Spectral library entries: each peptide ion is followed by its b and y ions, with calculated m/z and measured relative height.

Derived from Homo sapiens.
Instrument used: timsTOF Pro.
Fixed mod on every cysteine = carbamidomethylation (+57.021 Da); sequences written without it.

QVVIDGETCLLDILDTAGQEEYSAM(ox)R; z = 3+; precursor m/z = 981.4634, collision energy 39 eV
<pre>
228.134 , 75.1 = b2
322.154 , 39.6 = y2
327.203 , 49.8 = b3
393.191 , 58.4 = y3
440.287 , 23.9 = b4
451.190 , 21.8 = y7^2+
480.223 , 40.6 = y4
543.730 , 100.0 = y9^2+
579.248 , 53.3 = y10^2+
643.287 , 43.7 = y5
741.378 , 80.2 = b7
743.828 , 66.0 = y13^2+
772.329 , 42.1 = y6
842.425 , 19.3 = b8
901.372 , 57.9 = y7
1002.456 , 19.3 = b9
1029.431 , 46.7 = y8
1086.452 , 40.6 = y9
1115.540 , 22.8 = b10
1157.489 , 13.7 = y10
1194.538 , 26.4 = y21^2+
1228.624 , 22.8 = b11
1258.537 , 16.7 = y11
1343.651 , 57.4 = b12
1373.564 , 43.1 = y12
1456.735 , 23.9 = b13
</pre>

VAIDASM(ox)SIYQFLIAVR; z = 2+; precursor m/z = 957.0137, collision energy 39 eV
<pre>
274.187 , 97.7 = y2
345.224 , 44.1 = y3
399.224 , 41.3 = b4
458.309 , 100.0 = y4
470.261 , 39.4 = b5
557.293 , 31.1 = b6
571.393 , 46.9 = y5
704.328 , 29.5 = b7
718.461 , 31.5 = y6
791.360 , 67.7 = b8
846.520 , 26.0 = y7
904.444 , 45.7 = b9
1009.583 , 18.9 = y8
1067.508 , 29.9 = b10
1122.667 , 14.2 = y9
1195.566 , 30.7 = b11
1209.699 , 25.2 = y10
1356.734 , 11.8 = y11
1443.766 , 20.9 = y12
1455.719 , 13.0 = b13
1514.804 , 7.9 = y13
1568.803 , 4.3 = b14
</pre>

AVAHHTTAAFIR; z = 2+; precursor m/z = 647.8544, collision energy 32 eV
<pre>
288.203 , 100.0 = y2
379.209 , 60.8 = b4
516.268 , 57.3 = b5
577.346 , 38.5 = y5
678.393 , 55.2 = y6
779.441 , 77.6 = y7
916.500 , 84.6 = y8
1120.590 , 6.3 = b11
</pre>

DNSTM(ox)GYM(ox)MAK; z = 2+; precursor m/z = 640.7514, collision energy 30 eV
<pre>
218.150 , 30.8 = y2
230.077 , 32.8 = b2
317.109 , 25.6 = b3
349.190 , 60.5 = y3
418.157 , 30.6 = b4
496.226 , 38.3 = y4
565.192 , 32.5 = b5
622.214 , 17.2 = b6
659.289 , 24.2 = y5
716.311 , 75.5 = y6
785.277 , 19.4 = b7
863.346 , 100.0 = y7
932.312 , 11.9 = b8
964.394 , 49.2 = y8
1051.426 , 31.7 = y9
1134.390 , 15.8 = b10
</pre>

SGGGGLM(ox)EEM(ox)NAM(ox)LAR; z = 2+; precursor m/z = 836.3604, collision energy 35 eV
<pre>
576.245 , 69.5 = b7
577.313 , 100.0 = y5
691.356 , 90.5 = y6
705.287 , 75.2 = b8
838.391 , 65.7 = y7
967.434 , 83.8 = y8
</pre>

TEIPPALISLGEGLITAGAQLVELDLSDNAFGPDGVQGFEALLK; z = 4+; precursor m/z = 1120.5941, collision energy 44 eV
<pre>
231.098 , 81.9 = b2
344.182 , 70.8 = b3
373.281 , 81.1 = y3
441.234 , 36.2 = b4
444.318 , 36.2 = y4
573.361 , 64.6 = y5
609.324 , 51.2 = b6
637.343 , 100.0 = y12^2+
665.854 , 85.8 = y13^2+
722.408 , 93.7 = b7
777.451 , 57.5 = y7
835.492 , 81.1 = b8
922.524 , 8.7 = b9
1035.609 , 70.8 = b10
1061.599 , 85.8 = y10
1092.630 , 71.6 = b11
1103.555 , 42.5 = y21^2+
1273.679 , 46.5 = y12
1330.700 , 23.6 = y13
1477.769 , 15.0 = y14
1488.253 , 71.6 = y29^2+
</pre>

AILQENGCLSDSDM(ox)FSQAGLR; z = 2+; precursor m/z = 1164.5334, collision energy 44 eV
<pre>
416.262 , 43.9 = y4
555.314 , 37.1 = b5
631.352 , 100.0 = y6
726.378 , 25.0 = b7
778.421 , 21.2 = y7
1127.515 , 75.0 = y10
1201.552 , 34.8 = b11
</pre>

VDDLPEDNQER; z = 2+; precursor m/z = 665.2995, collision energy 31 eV
<pre>
215.103 , 100.0 = b2
330.130 , 37.9 = b3
443.214 , 58.1 = b4
546.263 , 48.3 = y4
661.290 , 46.6 = y5
790.333 , 33.3 = y6
887.385 , 93.1 = y7
1000.469 , 41.4 = y8
</pre>

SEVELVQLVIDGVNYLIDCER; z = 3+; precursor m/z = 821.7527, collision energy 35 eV
<pre>
316.150 , 77.2 = b3
403.197 , 58.0 = y6^2+
445.193 , 100.0 = b4
464.192 , 50.8 = y3
558.277 , 61.7 = b5
579.219 , 45.6 = y4
619.795 , 39.9 = y10^2+
657.345 , 33.7 = b6
692.303 , 50.2 = y5
783.385 , 35.7 = y13^2+
785.404 , 32.6 = b7
805.387 , 60.6 = y6
898.488 , 25.4 = b8
903.956 , 38.9 = y15^2+
953.491 , 33.7 = y16^2+
968.451 , 38.3 = y7
997.556 , 73.0 = b9
1082.494 , 37.8 = y8
1110.641 , 30.1 = b10
1238.583 , 12.4 = y10
1282.689 , 38.3 = b12
1353.610 , 26.4 = y11
</pre>

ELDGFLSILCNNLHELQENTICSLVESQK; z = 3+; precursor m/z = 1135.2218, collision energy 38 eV
<pre>
358.161 , 69.8 = b3
491.246 , 41.7 = y4
590.314 , 74.8 = y5
675.335 , 100.0 = b6
762.367 , 29.5 = b7
790.430 , 26.6 = y7
950.461 , 29.5 = y8
1227.602 , 54.7 = b21^2+
1265.107 , 61.1 = y21^2+
1365.165 , 49.6 = y23^2+
</pre>

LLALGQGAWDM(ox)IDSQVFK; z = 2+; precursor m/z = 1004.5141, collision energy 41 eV
<pre>
294.181 , 56.1 = y2
298.213 , 30.3 = b3
393.250 , 68.2 = y3
521.308 , 74.2 = y4
596.377 , 41.7 = b6
608.340 , 48.5 = y5
723.367 , 100.0 = y6
724.435 , 51.5 = b8
910.515 , 40.9 = b9
983.487 , 57.6 = y8
1025.542 , 57.6 = b10
1098.514 , 72.0 = y9
1172.577 , 34.8 = b11
1284.593 , 40.2 = y10
</pre>

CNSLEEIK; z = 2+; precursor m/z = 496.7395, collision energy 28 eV
<pre>
260.197 , 100.0 = y2
275.081 , 78.8 = b2
362.113 , 78.1 = b3
389.239 , 40.0 = y3
518.282 , 63.8 = y4
604.240 , 38.1 = b5
631.366 , 65.6 = y5
718.398 , 86.2 = y6
733.282 , 41.9 = b6
832.441 , 78.8 = y7
846.366 , 43.8 = b7
</pre>

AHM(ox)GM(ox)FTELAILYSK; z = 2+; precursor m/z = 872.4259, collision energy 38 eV
<pre>
234.145 , 49.4 = y2
356.139 , 41.2 = b3
397.208 , 100.0 = y3
510.292 , 25.9 = y4
560.196 , 35.9 = b5
623.376 , 6.5 = y5
694.413 , 51.2 = y6
707.264 , 55.3 = b6
937.354 , 24.1 = b8
1121.475 , 44.7 = b10
1347.644 , 34.1 = b12
1535.748 , 21.8 = y13
</pre>

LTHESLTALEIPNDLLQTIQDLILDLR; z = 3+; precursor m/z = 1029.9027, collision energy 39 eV
<pre>
288.203 , 47.5 = y2
516.314 , 7.4 = y4
629.398 , 37.7 = y5
664.383 , 100.0 = y11^2+
681.357 , 96.7 = b6
720.925 , 73.8 = y12^2+
742.482 , 75.4 = y6
857.509 , 95.1 = y7
940.528 , 70.5 = y16^2+
966.525 , 41.8 = b9
985.568 , 77.9 = y8
1095.568 , 16.4 = b10
1098.652 , 51.7 = y9
1208.652 , 32.0 = b11
1534.775 , 16.4 = b14
</pre>